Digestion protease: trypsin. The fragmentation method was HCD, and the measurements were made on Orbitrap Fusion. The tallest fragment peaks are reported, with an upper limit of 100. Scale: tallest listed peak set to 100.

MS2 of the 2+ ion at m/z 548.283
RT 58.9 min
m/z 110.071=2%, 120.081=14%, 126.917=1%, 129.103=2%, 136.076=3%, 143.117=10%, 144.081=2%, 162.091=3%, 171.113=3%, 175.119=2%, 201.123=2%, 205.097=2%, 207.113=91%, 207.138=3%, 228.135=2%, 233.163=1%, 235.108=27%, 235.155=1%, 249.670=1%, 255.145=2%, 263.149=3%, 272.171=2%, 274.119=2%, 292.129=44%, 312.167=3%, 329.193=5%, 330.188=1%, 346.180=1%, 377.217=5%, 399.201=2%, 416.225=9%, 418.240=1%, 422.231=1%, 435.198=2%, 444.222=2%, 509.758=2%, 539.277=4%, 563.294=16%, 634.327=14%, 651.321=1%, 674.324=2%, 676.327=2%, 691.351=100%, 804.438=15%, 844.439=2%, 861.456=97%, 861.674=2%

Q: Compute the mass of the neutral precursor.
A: 1094.551 Da [(m/z − 1.00728) × 2].

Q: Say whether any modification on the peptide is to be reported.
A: Modifications to report: none.

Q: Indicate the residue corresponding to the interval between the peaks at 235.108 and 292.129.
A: The gap amounts to 57.021; the matching residue is glycine (G) at residue mass 57.021.

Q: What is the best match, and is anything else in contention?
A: SFGLGAFSGPR
Confidence: 99%
Also possible: -

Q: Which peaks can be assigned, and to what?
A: 175.12 is y1, 272.17 is y2, 329.19 is y3, 416.23 is y4, 563.29 is y5, 634.33 is y6, 691.35 is y7, 346.18 is y7(2+), 804.44 is y8, 861.46 is y9, 235.11 is b2, 292.13 is b3, 255.15 is y2-NH3, 312.17 is y3-NH3, 399.20 is y4-NH3, 674.32 is y7-NH3, 422.23 is y9-H2O(2+), 274.12 is b3-H2O, 444.22 is b5-H2O, 207.11 is a2, 539.28 is parent-H2O(2+), 143.12 is internal-GL-CO, 171.11 is internal-GL, 205.10 is internal-FG, 228.14 is internal-GLG, 120.08 is imm F

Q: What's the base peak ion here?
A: The signal at m/z 691.351 is annotated y7: the last 7 residues (GAFSGPR), charge 1+.

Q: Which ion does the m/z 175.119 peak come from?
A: For m/z 175.119, the assignment is y1: the last residue (R), charge 1+.

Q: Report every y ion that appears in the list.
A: y1, y2, y3, y4, y5, y6, y7, y8 and y9.